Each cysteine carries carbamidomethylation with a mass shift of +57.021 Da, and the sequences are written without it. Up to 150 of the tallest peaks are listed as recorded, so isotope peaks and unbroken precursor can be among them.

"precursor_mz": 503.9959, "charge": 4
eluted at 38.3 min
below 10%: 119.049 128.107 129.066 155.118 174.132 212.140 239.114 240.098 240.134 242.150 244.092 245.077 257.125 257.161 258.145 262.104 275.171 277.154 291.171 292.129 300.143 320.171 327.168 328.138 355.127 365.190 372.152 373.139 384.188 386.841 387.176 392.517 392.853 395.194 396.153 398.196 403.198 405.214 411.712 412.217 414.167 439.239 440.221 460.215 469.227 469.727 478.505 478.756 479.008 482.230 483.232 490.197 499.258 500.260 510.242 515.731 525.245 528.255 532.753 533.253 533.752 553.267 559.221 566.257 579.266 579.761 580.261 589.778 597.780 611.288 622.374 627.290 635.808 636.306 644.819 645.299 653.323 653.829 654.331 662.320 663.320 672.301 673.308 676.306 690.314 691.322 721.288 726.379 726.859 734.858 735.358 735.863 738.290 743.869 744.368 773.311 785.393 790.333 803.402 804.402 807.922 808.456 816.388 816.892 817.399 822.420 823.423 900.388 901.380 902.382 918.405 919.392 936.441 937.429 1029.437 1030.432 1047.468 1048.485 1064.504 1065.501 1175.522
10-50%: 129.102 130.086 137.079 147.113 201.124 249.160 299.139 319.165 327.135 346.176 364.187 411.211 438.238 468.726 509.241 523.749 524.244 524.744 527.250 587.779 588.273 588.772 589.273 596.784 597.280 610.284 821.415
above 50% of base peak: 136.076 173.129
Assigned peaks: 147.113 y1 +K | 275.171 y2 +Q | 438.238 y3 +Y | 553.267 y4 +D | 610.284 y5 +G | 743.869 y12 2+ | 201.124 b2 +SL | 364.187 b3 +Y | 527.250 b4 +Y | 690.314 b5 +Y | 803.402 b6 +I | 129.102 y1-H2O | 130.086 y1-NH3 | 257.161 y2-H2O | 258.145 y2-NH3 | 821.415 y7-H2O | 411.211 y7-H2O 2+ | 936.441 y8-H2O | 937.429 y8-NH3 | 468.726 y8-H2O 2+ | 1064.504 y9-H2O | 532.753 y9-H2O 2+ | 596.784 y10-H2O 2+ | 597.280 y10-NH3 2+ | 653.323 y11-H2O 2+ | 734.858 y12-H2O 2+ | 816.388 y13-H2O 2+ | 346.176 b3-H2O | 509.241 b4-H2O | 672.301 b5-H2O | 785.393 b6-H2O | 173.129 a2 | 499.258 a4 | 662.320 a5 | 242.150 IQ internal | 244.092 QD internal | 249.160 LY-CO internal | 257.125 QQ internal | 277.154 LY internal | 292.129 YQ internal | 299.139 YY-CO internal | 327.135 YY internal | 372.152 QQD internal | 405.214 YIQ internal | 440.221 LYY internal | 490.197 YYY internal | 136.076 imm. Y | 137.079 imm. Y M+1 | 174.132 a2 M+1 | 300.143 YY-CO internal M+1 | 328.138 YY internal M+1 | 365.190 b3 M+1 | 411.712 y7-H2O 2+ M+1 | 412.217 y7-H2O 2+ M+2 | 439.239 y3 M+1 | 469.227 y8-H2O 2+ M+1 | 469.727 y8-H2O 2+ M+2 | 500.260 a4 M+1 | 510.242 b4-H2O M+1 | 528.255 b4 M+1 | 533.253 y9-H2O 2+ M+1 | 533.752 y9-H2O 2+ M+2 | 597.780 y10-NH3 2+ M+1 | 611.288 y5 M+1 | 653.829 y11-H2O 2+ M+1 | 654.331 y11-H2O 2+ M+2 | 663.320 a5 M+1 | 673.308 b5-H2O M+1 | 691.322 b5 M+1 | 735.358 y12-H2O 2+ M+1 | 735.863 y12-H2O 2+ M+2 | 744.368 y12 2+ M+1 | 804.402 b6 M+1 | 816.892 y13-H2O 2+ M+1 | 817.399 y13-H2O 2+ M+2 | 822.420 y7-H2O M+1 | 823.423 y7-H2O M+2 | 1065.501 y9-H2O M+1
Proposed sequence: SLYYYIQQDTKGDYQK
Probability correct: 99%
Molecular formula: C92H133N21O30 | Measured neutral mass: 2011.954 Da | Order taken from the database: S1-L2, Q7-K11

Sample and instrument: Material from Homo sapiens was analysed. Digestion protease: trypsin. Precursor fragmentation: HCD.